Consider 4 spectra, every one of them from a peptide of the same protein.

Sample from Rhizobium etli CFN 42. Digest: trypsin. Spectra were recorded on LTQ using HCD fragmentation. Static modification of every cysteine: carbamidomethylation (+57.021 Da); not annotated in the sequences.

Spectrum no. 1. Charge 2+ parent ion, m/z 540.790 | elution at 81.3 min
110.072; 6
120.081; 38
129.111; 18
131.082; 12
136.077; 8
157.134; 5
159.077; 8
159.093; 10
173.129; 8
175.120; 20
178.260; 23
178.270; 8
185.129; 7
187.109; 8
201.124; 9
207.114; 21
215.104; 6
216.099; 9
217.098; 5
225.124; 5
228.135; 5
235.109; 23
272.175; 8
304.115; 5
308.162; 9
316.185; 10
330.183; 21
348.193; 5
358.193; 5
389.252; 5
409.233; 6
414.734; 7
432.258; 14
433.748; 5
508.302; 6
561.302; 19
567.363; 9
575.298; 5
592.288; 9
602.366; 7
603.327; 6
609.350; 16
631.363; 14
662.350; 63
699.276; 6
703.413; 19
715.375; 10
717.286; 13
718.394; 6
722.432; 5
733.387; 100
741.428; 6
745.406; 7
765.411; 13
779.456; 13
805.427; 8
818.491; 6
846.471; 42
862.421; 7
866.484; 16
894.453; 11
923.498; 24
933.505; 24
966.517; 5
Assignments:
- 733.387: y7
- 662.350: y6
- 846.471: y8
- 120.081: imm(F)
- 933.505: y9
- 235.109: b2
- 207.114: a2
- 330.183: b3-H2O
- 175.120: y1
- 561.302: y5
- 432.258: y4
- 715.375: y7-H2O
- 201.124: int. SI
- 187.109: int. SV
- 173.129: int. SI-CO
- 185.129: int. IA
- 414.734: y8-H2O^2
- 217.098: b2-H2O
- 157.134: int. IA-CO
- 358.193: y7-H2O^2
- 348.193: b3
Possible identities:
  FSIATESVAR (0.99)
Probable second peptide in the scan: EHGYTEVSSPLM[Oxidation]VR, charge 3, m/z 540.93; its peaks: y5 631.363, b6 717.286, y6 718.394, y7 805.427

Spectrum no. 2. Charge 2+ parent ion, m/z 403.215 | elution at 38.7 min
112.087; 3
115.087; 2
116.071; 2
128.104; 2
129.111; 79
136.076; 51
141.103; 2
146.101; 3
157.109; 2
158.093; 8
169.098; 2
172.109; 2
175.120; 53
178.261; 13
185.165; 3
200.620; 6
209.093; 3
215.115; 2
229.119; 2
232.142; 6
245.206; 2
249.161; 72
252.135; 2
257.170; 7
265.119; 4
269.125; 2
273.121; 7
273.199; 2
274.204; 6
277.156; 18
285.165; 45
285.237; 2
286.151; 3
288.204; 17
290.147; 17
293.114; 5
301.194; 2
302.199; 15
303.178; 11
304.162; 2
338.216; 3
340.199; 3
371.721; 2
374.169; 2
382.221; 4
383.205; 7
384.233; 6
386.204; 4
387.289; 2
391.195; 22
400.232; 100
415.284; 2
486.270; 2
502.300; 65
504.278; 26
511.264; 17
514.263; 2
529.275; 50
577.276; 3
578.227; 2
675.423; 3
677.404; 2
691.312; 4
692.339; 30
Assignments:
- 400.232: y4
- 249.161: a2
- 175.120: y1
- 136.076: imm(Y)
- 529.275: y5
- 692.339: y6
- 277.156: b2
- 511.264: y5-H2O
- 303.178: y3
- 158.093: y1-NH3
- 383.205: y4-NH3
- 232.142: y2
- 200.620: y4^2
- 293.114: int. YE
- 382.221: y4-H2O
- 265.119: int. YE-CO
- 286.151: y3-NH3
- 112.087: imm(R-NH3)
- 169.098: int. PA
- 215.115: y2-NH3
- 157.109: y1-H2O
- 141.103: int. PA-CO
Possible identities:
  LYEPAGR (0.99)

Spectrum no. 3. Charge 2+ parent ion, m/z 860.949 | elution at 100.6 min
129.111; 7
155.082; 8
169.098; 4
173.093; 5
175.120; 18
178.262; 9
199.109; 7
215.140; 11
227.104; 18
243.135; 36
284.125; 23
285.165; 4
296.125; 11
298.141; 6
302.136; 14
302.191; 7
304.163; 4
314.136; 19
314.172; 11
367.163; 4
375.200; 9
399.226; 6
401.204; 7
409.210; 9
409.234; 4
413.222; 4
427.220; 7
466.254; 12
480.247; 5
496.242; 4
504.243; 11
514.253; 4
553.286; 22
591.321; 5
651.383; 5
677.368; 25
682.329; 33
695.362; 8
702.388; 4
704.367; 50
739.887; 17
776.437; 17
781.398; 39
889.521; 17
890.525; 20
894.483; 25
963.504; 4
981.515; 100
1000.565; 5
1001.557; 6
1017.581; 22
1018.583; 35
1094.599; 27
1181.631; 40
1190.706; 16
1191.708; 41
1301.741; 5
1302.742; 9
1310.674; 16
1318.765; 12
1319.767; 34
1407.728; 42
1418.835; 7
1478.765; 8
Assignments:
- 981.515: y9
- 704.367: y13^2
- 1407.728: y13
- 1181.631: y11
- 781.398: y7
- 243.135: b2
- 682.329: y6
- 1094.599: y10
- 894.483: y8
- 553.286: y5
- 314.136: int. PES
- 175.120: y1
- 227.104: int. PE
- 739.887: y14^2
- 1310.674: y12
- 466.254: y4
- 215.140: a2
- 314.172: b3
- 296.125: int. PES-H2O
- 695.362: y13-H2O^2
- 1478.765: y14
- 155.082: int. GP
- 427.220: int. PESI
- 199.109: int. PE-CO
- 298.141: int. EAP
- 591.321: y11^2
- 409.234: y3
- 963.504: y9-H2O
- 514.253: int. PESIS
- 169.098: int. AP
Possible identities:
  LEAPESISLVESGPHR (0.99)

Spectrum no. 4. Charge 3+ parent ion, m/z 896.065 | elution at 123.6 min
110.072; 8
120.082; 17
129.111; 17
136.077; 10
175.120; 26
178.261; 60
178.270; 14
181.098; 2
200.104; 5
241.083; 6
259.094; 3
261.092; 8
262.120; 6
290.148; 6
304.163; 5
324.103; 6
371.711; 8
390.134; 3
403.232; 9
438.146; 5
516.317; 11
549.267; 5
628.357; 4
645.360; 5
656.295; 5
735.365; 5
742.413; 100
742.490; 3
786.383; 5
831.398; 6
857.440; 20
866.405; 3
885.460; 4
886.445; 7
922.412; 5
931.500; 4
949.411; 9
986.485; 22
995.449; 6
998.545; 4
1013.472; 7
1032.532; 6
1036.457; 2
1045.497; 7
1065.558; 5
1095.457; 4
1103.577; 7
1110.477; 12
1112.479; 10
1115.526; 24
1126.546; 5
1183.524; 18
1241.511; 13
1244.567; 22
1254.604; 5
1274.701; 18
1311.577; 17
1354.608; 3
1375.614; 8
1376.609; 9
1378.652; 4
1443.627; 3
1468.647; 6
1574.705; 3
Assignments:
- 742.413: y6
- 175.120: y1
- 1115.526: y9
- 986.485: y8
- 1244.567: y10
- 857.440: y7
- 1183.524: b10
- 120.082: imm(F)
- 1311.577: b11
- 516.317: y4
- 1112.479: b9
- 136.077: imm(Y)
- 1376.609: y11 iso1
- 403.232: y3
- 261.092: int. ME
- 1375.614: y11
- 110.072: imm(H)
- 371.711: y6^2
- 290.148: y2
- 262.120: b2
- 241.083: int. EE-H2O
- 549.267: y9-H2O^2
- 645.360: y5
- 656.295: b11^2
- 200.104: int. AQ
- 1095.457: b9-NH3
- 1574.705: y13
- 390.134: int. MEE
- 259.094: int. EE
Possible identities:
  FNQSTAHYYAQMEEEDPELLDR (0.99)

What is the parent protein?
Alpha-mannosidase protein (RHE_PF00487, Q2JYF9).

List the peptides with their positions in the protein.
FSIATESVAR (58-67), FNQSTAHYYAQMEEEDPELLDR (237-258), LEAPESISLVESGPHR (686-701), LYEPAGR (904-910).

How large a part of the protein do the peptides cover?
The sequence coverage is 55 of 956 residues, equal to 6%.